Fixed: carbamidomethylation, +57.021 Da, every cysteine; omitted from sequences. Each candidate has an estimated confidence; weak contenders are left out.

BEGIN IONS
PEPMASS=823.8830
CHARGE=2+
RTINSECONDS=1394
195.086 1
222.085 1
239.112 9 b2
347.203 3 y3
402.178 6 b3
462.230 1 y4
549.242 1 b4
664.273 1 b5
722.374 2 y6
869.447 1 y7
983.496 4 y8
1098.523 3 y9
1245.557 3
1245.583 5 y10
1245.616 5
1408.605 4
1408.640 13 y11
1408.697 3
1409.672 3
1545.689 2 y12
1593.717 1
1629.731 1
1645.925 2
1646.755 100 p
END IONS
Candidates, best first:
1. THYFDNFFLDATR (prob. 99%)
Modifications: none; Calculated monoisotopic mass: 1645.7525 Da; Precursor error: -0.6 ppm; Observed mass: 1645.751 Da; Order not shown by the fragments: F8-L9, A11-R13

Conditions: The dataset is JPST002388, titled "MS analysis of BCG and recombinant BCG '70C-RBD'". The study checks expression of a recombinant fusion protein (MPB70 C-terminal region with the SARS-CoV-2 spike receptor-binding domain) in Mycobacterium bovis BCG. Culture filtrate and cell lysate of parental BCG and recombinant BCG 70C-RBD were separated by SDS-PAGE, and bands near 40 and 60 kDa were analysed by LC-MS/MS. The sample: organism: Mycobacterium bovis BCG; medium: Sauton medium; extract: SDS-PAGE gel band, in-gel trypsin digest. The protease here was trypsin. Acquired on TripleTOF 5600.